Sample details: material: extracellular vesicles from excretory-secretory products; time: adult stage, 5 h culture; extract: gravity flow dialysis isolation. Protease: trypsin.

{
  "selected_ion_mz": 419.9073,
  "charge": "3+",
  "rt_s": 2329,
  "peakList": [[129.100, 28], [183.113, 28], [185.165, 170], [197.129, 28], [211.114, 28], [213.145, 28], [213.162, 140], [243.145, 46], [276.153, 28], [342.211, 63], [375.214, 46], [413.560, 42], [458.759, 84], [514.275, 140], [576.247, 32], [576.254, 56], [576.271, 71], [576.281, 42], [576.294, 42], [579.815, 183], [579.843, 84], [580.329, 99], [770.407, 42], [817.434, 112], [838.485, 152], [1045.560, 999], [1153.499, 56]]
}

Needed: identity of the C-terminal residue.
Residue: lysine (K).

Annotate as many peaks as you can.
a2 (185.165), b2 (213.162), y2 (276.153), y8++ (458.759), y9-H2O++ (514.275), y5 (576.271), y10++ (579.815), y7 (817.434), y9 (1045.560)

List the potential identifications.
VIEVLKGNEEK
P(correct): 0.99